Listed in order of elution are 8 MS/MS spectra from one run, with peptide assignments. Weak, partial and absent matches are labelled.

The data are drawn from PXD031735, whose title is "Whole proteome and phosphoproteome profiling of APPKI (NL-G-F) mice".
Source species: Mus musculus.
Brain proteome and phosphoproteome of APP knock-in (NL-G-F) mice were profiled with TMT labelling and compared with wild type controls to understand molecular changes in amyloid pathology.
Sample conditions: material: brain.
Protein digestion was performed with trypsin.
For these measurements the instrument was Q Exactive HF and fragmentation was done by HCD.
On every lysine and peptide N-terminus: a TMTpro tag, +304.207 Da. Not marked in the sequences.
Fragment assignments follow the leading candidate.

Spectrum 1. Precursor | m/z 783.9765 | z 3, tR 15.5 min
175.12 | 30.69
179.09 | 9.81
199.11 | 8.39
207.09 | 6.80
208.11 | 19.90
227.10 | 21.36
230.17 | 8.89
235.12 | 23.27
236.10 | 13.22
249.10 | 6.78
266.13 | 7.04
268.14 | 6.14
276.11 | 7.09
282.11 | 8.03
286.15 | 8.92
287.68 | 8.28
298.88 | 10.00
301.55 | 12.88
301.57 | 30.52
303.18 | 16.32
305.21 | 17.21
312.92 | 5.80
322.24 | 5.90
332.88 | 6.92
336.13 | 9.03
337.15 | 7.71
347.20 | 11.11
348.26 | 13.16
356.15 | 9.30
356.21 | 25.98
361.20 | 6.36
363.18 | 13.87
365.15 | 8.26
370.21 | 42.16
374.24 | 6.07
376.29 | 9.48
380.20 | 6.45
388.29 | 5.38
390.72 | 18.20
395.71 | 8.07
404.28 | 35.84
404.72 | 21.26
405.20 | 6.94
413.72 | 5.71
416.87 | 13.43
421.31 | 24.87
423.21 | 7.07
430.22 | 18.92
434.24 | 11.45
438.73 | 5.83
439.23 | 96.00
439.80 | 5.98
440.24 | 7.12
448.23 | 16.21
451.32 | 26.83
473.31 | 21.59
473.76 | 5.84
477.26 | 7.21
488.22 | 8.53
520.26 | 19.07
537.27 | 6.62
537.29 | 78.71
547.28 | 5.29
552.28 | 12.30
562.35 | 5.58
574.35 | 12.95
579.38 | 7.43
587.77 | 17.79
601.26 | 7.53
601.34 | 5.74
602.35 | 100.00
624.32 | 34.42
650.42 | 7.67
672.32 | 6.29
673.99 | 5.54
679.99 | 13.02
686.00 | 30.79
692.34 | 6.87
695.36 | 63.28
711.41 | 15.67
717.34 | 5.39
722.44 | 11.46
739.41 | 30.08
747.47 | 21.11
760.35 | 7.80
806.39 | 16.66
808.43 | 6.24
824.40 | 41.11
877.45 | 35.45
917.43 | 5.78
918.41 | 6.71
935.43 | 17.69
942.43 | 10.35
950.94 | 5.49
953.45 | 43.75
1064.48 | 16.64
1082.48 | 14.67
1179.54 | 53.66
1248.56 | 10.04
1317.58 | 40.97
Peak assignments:
602.35  b3-H3PO4
537.29  y4
695.36  y6
1179.54  y10
953.45  y8
370.21  b4-H3PO4++
824.40  y7
404.28  b1
624.32  y5
175.12  y1
739.41  b4-H3PO4
235.12  int. PH
473.31  b2-H3PO4
227.10  int. PE
520.26  y4-NH3
935.43  y8-H2O
305.21  intact tag
806.39  y7-H2O
1064.48  y9-H2O
303.18  y2
1082.48  y9
363.18  int. PHQ
1248.56  y11-H3PO4
376.29  a1
356.15  int. PEE
286.15  y2-NH3
199.11  int. PE-CO
440.24  y3
423.21  y3-NH3
266.13  int. HQ
Rank 1: VS[Phospho]EHS[Phospho]S[Phospho]PEEEASPHQR (prob. 45%); alternatively other (prob. 55%)

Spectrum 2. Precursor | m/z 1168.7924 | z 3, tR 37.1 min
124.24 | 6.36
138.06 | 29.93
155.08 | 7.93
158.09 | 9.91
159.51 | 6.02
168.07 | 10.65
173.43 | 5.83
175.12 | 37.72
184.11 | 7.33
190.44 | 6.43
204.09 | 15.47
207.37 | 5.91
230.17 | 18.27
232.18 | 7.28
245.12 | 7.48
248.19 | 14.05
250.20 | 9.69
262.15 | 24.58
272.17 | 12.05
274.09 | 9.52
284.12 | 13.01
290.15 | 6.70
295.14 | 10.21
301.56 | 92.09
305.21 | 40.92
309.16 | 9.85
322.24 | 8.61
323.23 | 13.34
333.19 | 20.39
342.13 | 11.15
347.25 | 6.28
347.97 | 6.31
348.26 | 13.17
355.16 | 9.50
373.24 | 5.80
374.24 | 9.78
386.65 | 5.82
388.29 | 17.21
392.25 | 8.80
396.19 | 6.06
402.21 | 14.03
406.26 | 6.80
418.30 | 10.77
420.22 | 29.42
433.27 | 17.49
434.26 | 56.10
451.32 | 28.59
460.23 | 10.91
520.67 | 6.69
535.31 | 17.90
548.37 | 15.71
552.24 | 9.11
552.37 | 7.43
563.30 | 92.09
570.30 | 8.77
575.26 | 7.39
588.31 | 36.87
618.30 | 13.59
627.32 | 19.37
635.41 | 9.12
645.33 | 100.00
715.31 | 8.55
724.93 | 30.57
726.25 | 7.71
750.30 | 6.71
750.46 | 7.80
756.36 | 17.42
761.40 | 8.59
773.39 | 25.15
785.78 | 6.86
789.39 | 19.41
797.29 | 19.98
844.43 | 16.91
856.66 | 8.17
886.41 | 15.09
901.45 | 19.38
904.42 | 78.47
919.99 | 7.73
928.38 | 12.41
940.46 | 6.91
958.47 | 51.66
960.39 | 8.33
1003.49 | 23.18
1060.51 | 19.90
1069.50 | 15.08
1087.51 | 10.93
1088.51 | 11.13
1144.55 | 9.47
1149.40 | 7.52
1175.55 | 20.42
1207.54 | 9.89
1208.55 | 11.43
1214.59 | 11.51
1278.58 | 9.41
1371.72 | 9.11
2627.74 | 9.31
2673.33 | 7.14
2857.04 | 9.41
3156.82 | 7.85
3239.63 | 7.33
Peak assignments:
645.33  y7
563.30  b2
904.42  b5
434.26  b1
958.47  y11
305.21  intact tag
175.12  y1
588.31  y6
420.22  y4
773.39  y8
262.15  y2
1003.49  b6
333.19  y3
797.29  y16++
1060.51  b7
789.39  b4
901.45  y10
627.32  y7-H2O
535.31  a2
756.36  y8-NH3
844.43  y9
886.41  b5-H2O
1069.50  y12-H2O
402.21  y4-H2O
284.12  int. PGE
342.13  int. PED
1088.51  y12 isotope
1087.51  y12
158.09  y1-NH3
355.16  int. APGE
570.30  y6-H2O
761.40  a4
155.08  int. PG
245.12  y2-NH3
940.46  y11-H2O
406.26  a1
Rank 1: EEPEDVGMAPGEAS[Phospho]QGS[Phospho]DS[Phospho]EGGAQGPASASR (prob. 65%); alternatively other (prob. 35%)

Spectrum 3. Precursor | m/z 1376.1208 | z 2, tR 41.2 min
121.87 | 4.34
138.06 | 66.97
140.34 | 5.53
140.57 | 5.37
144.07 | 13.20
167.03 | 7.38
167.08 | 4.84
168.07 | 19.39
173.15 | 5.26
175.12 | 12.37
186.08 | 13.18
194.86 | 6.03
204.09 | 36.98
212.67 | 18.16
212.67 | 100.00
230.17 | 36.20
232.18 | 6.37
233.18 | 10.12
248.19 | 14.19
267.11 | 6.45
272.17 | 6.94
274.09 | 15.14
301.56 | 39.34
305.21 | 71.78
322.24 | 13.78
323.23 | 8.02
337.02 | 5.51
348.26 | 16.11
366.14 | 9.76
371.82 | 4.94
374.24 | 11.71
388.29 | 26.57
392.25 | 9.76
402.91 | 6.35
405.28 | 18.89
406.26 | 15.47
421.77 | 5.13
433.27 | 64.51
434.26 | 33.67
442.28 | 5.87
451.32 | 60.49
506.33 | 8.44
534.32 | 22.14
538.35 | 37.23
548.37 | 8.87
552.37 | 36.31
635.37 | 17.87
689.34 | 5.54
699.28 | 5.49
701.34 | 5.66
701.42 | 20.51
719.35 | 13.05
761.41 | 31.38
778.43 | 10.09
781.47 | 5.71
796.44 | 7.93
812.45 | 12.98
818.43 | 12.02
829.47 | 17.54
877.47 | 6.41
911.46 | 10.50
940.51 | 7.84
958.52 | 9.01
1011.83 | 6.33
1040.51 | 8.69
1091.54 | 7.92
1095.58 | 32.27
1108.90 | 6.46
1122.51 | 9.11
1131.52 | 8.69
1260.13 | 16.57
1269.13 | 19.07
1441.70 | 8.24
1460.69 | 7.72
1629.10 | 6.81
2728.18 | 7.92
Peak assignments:
305.21  intact tag
433.27  b1
451.32  y1
538.35  y2
1095.58  y6
761.41  b5-H3PO4
534.32  b2
701.42  y3
405.28  a1
635.37  b3
829.47  y4
812.45  y4-NH3
818.43  b6-H3PO4
958.52  y5
506.33  a2
940.51  y5-H2O
Rank 1: QTTGS[Phospho]GS[Phospho]SQELDHEQYSK with an M+1 precursor (prob. 40%); alternatively QTTGS[Phospho]GSS[Phospho]QELDHEQYSK with an M+1 precursor (prob. 35%); alternatively QTTGSGS[Phospho]S[Phospho]QELDHEQYSK with an M+1 precursor (prob. 20%)

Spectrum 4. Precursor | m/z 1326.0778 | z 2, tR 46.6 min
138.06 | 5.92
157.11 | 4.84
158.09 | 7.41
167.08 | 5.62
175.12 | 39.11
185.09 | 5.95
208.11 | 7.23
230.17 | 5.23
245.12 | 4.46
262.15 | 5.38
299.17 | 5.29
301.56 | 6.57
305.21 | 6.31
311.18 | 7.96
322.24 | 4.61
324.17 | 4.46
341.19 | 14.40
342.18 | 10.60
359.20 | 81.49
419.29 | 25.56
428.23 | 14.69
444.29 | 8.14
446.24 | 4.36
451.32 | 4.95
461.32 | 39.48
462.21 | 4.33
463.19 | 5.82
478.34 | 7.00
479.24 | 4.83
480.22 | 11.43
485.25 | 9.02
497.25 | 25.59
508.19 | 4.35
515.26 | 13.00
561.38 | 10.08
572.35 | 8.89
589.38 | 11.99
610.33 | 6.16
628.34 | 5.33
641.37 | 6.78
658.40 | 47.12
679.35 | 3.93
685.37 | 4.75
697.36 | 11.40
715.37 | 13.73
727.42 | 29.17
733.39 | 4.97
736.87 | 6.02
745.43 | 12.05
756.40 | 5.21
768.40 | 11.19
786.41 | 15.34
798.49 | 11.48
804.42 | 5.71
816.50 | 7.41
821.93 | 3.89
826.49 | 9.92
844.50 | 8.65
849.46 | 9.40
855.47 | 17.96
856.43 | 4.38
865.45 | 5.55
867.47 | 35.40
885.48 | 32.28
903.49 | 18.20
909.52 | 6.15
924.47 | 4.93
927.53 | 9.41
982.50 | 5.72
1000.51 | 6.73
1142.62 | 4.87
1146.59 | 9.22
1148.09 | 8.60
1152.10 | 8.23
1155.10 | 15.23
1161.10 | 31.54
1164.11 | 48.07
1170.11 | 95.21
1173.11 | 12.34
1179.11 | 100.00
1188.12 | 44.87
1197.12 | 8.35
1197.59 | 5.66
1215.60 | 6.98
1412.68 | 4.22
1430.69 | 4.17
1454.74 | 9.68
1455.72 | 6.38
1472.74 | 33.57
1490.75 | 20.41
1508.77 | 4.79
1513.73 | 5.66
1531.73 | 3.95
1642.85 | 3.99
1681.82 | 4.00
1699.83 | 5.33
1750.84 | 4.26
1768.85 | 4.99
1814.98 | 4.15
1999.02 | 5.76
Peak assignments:
359.20  y3
658.40  b3-H3PO4
461.32  b1
175.12  y1
885.48  y9-H3PO4
786.41  y8-H3PO4
428.23  y4-H3PO4
341.19  y3-H2O
715.37  y7-H3PO4
515.26  y5-H3PO4
745.43  b4-H3PO4
589.38  b2
342.18  y3-NH3
561.38  a2
572.35  b2-NH3
844.50  b5-H3PO4
158.09  y1-NH3
1215.60  y12-H3PO4
1000.51  y10-H3PO4
305.21  intact tag
262.15  y2
628.34  y6-H3PO4
924.47  b5-H2O
157.11  y1-H2O
245.12  y2-NH3
508.19  y4-H2O
1430.69  y14-H3PO4
Rank 1: RQS[Phospho]SVT[Phospho]SQSQDVASLSS[Phospho]PSR (prob. 45%); alternatively RQSS[Phospho]VT[Phospho]SQSQDVASLSS[Phospho]PSR (prob. 20%); alternatively RQS[Phospho]S[Phospho]VTSQSQDVASLSS[Phospho]PSR (prob. 10%); alternatively RQS[Phospho]SVT[Phospho]SQSQDVASLS[Phospho]SPSR (prob. 5%); alternatively other (prob. 20%)

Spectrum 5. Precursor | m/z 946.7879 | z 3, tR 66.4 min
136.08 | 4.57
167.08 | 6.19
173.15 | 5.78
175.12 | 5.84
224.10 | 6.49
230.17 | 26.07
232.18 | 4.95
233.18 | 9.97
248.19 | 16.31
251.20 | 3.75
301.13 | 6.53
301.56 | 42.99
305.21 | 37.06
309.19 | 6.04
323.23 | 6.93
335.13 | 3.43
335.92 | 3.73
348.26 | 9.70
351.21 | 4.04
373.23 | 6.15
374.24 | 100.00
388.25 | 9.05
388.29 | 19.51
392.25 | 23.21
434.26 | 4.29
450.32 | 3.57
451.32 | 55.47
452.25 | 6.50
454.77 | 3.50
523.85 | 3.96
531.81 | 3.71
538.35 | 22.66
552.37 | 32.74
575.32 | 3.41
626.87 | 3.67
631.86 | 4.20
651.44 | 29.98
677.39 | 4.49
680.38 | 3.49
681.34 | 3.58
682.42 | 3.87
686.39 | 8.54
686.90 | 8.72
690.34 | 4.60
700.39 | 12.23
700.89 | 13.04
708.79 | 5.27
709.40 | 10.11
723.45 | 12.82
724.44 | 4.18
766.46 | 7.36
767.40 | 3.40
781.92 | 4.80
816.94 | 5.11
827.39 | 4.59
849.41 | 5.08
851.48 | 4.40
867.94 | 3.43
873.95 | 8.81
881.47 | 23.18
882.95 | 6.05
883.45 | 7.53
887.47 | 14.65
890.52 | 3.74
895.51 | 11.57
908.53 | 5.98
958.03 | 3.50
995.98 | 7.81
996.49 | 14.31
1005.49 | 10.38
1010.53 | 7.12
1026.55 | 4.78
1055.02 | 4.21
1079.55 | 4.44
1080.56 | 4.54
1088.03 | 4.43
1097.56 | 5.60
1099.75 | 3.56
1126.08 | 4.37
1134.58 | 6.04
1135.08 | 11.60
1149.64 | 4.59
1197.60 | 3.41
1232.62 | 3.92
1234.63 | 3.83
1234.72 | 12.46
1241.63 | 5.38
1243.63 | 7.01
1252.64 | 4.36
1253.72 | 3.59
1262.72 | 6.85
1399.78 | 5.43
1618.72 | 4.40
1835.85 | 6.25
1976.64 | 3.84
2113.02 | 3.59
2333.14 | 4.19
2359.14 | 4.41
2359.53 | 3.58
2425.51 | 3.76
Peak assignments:
451.32  y1
305.21  intact tag
552.37  y2
651.44  y3
700.89  b11-H3PO4++ isotope
700.39  b11-H3PO4++
1135.08  y18-H3PO4++ isotope
895.51  y5
766.46  y4
1010.53  y6
1262.72  b10-H3PO4
1134.58  y18-H3PO4++
908.53  b6-H3PO4
1399.78  b11-H3PO4
781.92  b12-H3PO4++
690.34  y9-H3PO4++
1149.64  b9-H3PO4
136.08  imm. Y
1080.56  y7-H3PO4 isotope
1079.55  y7-H3PO4
631.86  b10-H3PO4++
724.44  b4-H3PO4
351.21  int. PPR
531.81  b8-H3PO4++
454.77  b6-H3PO4++
575.32  b9-H3PO4++
Rank 1: S[Phospho]PPRPSPGSLHYS[Phospho]DEDVTK with an M+1 precursor (prob. 90%); alternatively SPPRPS[Phospho]PGSLHYS[Phospho]DEDVTK with an M+1 precursor (prob. 5%)
PTMs: phosphorylation on S1 and phosphorylation on S13
Molecular formula: C105[13C]14H189N27[15N]4O44P2
Order not shown by the fragments: S1-S13

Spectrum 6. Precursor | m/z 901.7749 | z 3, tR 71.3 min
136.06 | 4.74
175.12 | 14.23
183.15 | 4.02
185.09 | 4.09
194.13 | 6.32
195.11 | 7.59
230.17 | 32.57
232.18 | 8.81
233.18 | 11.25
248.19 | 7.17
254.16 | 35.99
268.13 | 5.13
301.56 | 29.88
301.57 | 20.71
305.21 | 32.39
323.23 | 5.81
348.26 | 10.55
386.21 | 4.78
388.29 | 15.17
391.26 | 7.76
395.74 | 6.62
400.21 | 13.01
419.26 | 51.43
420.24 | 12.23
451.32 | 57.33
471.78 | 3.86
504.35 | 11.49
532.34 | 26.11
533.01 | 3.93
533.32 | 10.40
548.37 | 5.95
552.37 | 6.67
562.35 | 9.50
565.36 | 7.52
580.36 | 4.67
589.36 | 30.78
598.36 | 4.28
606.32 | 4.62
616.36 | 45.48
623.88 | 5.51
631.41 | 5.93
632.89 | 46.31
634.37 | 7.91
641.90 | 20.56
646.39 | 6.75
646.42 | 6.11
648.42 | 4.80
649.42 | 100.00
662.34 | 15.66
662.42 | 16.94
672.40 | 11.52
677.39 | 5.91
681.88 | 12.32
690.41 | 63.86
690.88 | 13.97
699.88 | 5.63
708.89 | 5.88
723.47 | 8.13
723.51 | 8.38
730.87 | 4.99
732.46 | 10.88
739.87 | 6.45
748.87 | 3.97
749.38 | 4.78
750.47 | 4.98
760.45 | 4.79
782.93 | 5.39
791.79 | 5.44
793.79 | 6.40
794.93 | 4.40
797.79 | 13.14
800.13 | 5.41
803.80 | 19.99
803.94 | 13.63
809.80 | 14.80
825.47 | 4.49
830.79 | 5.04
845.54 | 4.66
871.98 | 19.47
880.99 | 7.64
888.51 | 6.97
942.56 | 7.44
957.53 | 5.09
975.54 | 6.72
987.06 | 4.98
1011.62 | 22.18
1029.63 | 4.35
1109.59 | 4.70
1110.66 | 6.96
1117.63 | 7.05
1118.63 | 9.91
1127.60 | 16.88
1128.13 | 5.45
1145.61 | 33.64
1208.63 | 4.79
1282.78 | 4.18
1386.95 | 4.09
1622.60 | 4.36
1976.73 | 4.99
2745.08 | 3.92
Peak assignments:
649.42  y3
690.41  b4
451.32  y1
419.26  b1
305.21  intact tag
589.36  b3
532.34  b2
641.90  y9-H3PO4++
662.42  a4
1127.60  y7
690.88  y9++
681.88  y9-H2O++
672.40  b4-H2O
504.35  a2
732.46  y4-H3PO4
391.26  a1
888.51  b6
975.54  b7
552.37  y2
739.87  b11-H3PO4++
631.41  y3-H2O
957.53  b7-H2O
1109.59  y7-H2O
845.54  y5-H3PO4
1029.63  y7-H3PO4
1282.78  y9-H3PO4
Rank 1: NLGTPTSS[Phospho]T[Phospho]PRPSIT[Phospho]PTK (prob. 60%); alternatively NLGTPTSS[Phospho]T[Phospho]PRPS[Phospho]ITPTK (prob. 20%); alternatively NLGTPTS[Phospho]ST[Phospho]PRPSIT[Phospho]PTK (prob. 10%)

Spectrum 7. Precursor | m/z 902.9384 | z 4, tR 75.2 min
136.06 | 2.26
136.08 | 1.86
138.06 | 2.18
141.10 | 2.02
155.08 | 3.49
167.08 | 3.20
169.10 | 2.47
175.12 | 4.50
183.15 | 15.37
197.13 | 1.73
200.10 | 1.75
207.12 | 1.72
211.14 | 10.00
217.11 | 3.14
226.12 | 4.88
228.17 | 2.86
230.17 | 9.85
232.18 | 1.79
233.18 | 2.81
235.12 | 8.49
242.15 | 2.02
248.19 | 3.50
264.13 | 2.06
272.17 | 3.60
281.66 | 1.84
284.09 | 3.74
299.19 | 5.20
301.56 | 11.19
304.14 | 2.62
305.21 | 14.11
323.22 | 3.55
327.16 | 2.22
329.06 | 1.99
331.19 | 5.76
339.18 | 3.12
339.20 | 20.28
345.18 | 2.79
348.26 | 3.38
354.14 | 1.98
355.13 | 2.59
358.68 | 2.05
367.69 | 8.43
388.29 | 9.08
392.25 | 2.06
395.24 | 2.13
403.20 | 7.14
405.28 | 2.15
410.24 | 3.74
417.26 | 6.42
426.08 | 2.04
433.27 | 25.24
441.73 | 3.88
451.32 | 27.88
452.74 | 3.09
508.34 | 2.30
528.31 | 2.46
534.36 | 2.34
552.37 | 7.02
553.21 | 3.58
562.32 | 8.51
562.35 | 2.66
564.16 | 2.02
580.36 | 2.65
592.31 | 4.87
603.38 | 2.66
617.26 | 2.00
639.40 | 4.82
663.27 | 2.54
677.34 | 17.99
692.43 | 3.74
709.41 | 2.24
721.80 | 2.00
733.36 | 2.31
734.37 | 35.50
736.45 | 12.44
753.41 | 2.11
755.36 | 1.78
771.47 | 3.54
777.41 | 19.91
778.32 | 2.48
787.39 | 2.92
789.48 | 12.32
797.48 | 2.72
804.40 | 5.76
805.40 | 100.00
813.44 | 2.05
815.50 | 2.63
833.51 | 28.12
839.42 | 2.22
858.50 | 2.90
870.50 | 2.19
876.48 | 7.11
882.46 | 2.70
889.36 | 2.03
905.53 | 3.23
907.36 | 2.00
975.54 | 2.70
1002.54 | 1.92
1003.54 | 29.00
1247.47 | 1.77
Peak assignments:
1003.54  b6
451.32  y1
677.34  b3
305.21  intact tag
562.32  b2
975.54  a6
508.34  y2
Rank 1: EQDVVQGWRET[Phospho]S[Phospho]PTRGEPVPAWEGK with an M+2 precursor (prob. 25%); alternatively EQDVVQGWRETS[Phospho]PT[Phospho]RGEPVPAWEGK with an M+2 precursor (prob. 20%); alternatively other (prob. 55%)

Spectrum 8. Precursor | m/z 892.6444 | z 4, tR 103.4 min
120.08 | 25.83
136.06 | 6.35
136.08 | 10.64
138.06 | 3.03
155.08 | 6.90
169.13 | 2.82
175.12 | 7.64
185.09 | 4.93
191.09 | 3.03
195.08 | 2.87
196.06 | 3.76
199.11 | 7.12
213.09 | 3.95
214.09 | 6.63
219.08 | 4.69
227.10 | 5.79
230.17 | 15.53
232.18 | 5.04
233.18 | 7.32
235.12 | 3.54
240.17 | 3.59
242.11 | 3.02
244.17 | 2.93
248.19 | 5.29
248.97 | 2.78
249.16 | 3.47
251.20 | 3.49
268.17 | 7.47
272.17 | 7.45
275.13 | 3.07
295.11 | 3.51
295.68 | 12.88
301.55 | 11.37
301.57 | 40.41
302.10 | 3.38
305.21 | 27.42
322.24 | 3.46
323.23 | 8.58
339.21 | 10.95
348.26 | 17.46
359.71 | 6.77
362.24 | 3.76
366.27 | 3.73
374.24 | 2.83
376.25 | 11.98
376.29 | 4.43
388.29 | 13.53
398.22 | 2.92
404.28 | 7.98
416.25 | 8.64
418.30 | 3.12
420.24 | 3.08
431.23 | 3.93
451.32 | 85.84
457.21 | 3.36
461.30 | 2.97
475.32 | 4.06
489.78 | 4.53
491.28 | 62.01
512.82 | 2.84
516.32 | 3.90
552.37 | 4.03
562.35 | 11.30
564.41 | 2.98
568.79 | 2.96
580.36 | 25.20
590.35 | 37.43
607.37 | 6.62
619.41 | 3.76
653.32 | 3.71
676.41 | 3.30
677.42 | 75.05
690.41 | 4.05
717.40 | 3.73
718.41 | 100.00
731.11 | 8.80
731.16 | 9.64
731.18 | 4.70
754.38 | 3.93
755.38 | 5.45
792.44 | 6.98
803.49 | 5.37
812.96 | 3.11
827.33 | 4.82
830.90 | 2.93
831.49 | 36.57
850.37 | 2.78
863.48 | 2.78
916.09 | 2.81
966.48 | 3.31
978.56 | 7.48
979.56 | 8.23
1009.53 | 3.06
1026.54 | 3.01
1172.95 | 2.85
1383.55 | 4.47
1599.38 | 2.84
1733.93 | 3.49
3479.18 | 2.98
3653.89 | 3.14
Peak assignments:
718.41  b4
451.32  y1
677.42  y3
491.28  b2
590.35  b3
831.49  b5
305.21  intact tag
120.08  imm. F
580.36  y2
348.26  a1
376.25  b1
562.35  a3
339.21  y3++
136.08  imm. Y
979.56  b6 isotope
978.56  b6
199.11  int. PE-CO
792.44  y4
227.10  int. PE
803.49  a5
185.09  int. DP-CO
219.08  int. M[Oxidation]A
690.41  a4
213.09  int. DP
295.11  int. FM[Oxidation]
302.10  int. ADD
275.13  int. HH
1009.53  y6-NH3
191.09  int. M[Oxidation]A-CO
1026.54  y6
863.48  y5
Rank 1: ADVQLFM[Oxidation]ADDAYS[Phospho]HHS[Phospho]GVDYADPEK with an M+2 precursor (prob. 60%); alternatively ADVQLFM[Oxidation]ADDAY[Phospho]SHHS[Phospho]GVDYADPEK with an M+2 precursor (prob. 20%); alternatively ADVQLFM[Oxidation]ADDAY[Phospho]S[Phospho]HHSGVDYADPEK with an M+2 precursor (prob. 15%)